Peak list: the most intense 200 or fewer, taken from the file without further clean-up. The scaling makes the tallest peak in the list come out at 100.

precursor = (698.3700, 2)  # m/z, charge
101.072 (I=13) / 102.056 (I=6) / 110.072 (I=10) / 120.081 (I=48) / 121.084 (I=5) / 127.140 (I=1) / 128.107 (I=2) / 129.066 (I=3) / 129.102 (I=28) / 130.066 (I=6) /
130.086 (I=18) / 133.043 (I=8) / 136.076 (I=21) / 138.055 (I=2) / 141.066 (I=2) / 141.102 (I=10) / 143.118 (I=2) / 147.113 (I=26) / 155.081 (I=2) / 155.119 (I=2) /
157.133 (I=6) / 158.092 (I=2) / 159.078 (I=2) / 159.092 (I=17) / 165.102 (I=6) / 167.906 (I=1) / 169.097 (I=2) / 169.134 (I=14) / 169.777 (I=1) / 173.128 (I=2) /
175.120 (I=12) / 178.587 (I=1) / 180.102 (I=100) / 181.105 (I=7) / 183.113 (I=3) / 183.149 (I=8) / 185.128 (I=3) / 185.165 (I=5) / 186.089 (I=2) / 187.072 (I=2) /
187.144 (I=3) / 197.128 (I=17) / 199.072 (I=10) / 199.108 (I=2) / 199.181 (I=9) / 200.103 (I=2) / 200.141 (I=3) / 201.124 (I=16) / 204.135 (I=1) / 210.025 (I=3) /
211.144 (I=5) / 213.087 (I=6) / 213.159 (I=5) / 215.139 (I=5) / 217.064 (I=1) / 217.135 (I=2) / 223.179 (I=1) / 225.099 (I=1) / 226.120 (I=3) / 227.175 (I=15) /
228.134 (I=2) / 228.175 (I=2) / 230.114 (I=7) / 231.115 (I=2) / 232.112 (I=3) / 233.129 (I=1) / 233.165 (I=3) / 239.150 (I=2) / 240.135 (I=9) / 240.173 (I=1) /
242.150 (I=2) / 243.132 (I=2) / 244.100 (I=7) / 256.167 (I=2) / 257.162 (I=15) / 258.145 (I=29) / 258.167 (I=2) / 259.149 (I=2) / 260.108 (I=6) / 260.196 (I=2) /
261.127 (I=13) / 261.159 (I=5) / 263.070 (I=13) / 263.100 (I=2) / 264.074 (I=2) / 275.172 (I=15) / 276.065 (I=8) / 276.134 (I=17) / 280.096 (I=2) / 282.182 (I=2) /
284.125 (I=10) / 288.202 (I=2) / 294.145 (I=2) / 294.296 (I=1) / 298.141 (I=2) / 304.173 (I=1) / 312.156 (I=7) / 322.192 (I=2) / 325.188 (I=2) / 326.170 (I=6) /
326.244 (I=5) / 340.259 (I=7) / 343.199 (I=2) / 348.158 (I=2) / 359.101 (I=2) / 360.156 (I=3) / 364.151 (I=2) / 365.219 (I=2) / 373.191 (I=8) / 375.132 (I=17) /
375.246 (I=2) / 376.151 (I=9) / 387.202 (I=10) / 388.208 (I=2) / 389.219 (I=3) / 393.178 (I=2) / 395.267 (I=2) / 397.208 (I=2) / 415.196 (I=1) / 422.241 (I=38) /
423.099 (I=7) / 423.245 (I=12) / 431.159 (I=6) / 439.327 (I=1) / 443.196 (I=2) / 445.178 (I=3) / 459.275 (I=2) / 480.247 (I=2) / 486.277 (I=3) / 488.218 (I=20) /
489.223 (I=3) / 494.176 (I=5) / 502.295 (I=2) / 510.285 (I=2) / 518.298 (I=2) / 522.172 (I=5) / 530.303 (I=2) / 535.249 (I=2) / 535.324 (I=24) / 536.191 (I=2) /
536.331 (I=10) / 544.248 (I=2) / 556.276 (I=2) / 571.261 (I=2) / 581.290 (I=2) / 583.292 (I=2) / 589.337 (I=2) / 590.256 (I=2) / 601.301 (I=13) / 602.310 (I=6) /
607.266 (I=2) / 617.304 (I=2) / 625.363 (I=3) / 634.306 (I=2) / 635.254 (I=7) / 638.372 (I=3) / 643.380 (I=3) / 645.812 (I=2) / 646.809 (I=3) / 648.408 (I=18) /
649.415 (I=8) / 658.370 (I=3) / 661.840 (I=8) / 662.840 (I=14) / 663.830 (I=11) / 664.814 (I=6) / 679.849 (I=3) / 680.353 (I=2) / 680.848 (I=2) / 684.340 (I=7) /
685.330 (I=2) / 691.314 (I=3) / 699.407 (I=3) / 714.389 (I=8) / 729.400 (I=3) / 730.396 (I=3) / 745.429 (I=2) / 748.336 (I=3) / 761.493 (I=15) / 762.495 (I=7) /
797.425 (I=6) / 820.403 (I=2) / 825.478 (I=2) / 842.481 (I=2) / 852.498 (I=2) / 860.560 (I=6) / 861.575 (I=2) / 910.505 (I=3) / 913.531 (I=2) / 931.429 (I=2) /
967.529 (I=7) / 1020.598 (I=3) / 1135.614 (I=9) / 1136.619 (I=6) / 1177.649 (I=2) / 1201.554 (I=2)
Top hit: IM[Oxidation]DC[Carbamidomethyl]VLLLFQK
P(correct): 0.99
Other candidates: none
PTMs: oxidation on M2 and carbamidomethylation on C4
Formula: C63H106N14O17S2
Mass error: -3.4 ppm
Explained intensity: 43%
Backbone bonds with an ion: 9 of 10
Precursor neutral mass: 1394.725 Da
Order not fixed by the main ion series: I1-M2
Assignments: 120.081 immonium F, 422.241 y3, 258.145 y2-NH3, 129.102 y1-H2O, 147.113 y1, 535.324 y4, 488.218 int DC[Carbamidomethyl]VL, 648.408 y5, 130.086 y1-NH3, 375.132 int DC[Carbamidomethyl]V, 197.128 b2-CH4SO, 275.172 y2, 257.162 y2-H2O, 761.493 y6, 261.127 b2, 101.072 immonium Q, 423.245 y3 M+1, 536.331 y4 M+1, 1135.614 y9, 376.151 b3, 133.043 immonium C(cam), 649.415 y5 M+1, 373.191 int C[Carbamidomethyl]VL, 762.495 y6 M+1, 312.156 b3-CH4SO, 684.340 b6-CH4SO, 340.259 int LLL, 423.099 int M[Oxidation]DC[Carbamidomethyl], 635.254 b5, 797.425 b7-CH4SO, 1136.619 y9 M+1, 860.560 y7, 522.172 int M[Oxidation]DC[Carbamidomethyl]V, 326.244 int VLL, 121.084 immonium F M+1, 486.277 int C[Carbamidomethyl]VLL, 389.219 int LFQ, 910.505 b8-CH4SO, 489.223 int DC[Carbamidomethyl]VL M+1, 1020.598 y8, 748.336 b6, 518.298 y4-NH3, 258.167 y2-H2O M+1, 259.149 y2-NH3 M+1, 348.158 a3, 439.327 int VLLL, 233.129 a2

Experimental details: The specimen is from Homo sapiens. Sample details: material: ejaculated spermatozoa. The proteins were cleaved with trypsin. How were the ions fragmented? By HCD.